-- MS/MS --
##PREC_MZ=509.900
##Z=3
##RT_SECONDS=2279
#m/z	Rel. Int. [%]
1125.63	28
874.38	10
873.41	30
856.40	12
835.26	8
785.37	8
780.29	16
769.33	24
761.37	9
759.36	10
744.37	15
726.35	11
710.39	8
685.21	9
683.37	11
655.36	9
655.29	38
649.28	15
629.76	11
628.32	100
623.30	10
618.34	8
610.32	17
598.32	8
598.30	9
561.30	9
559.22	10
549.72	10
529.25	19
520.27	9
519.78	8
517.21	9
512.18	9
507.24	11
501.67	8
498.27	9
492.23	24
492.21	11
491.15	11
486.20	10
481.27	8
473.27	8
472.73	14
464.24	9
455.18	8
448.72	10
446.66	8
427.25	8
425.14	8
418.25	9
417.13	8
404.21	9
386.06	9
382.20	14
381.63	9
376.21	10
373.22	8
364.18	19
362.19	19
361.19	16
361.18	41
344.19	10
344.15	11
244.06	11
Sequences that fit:
- HPFVFMNYMGER [0.90]
Modified residues: none | Monoisotopic mass: 1526.6799 Da | Matched intensity: 37% | Cleavages seen: 5 of 11 | Organism: Caulobacter vibrioides | Measured neutral mass: 1526.678 Da
Fragment assignments:
361.18 → y3
492.23 → y4
655.29 → y5
769.33 → y6
628.32 → b5
759.36 → b6
873.41 → b7
344.15 → y3-NH3
364.18 → b3-H2O
610.32 → b5-H2O
856.40 → b7-NH3

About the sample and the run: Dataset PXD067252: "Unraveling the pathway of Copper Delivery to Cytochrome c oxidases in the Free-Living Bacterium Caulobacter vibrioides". The sample analysed here came from Caulobacter vibrioides NA1000. Conditions of this sample: strain: NA1000; material: whole cells. Proteins were subjected to digestion with trypsin. Instrument: timsTOF Pro.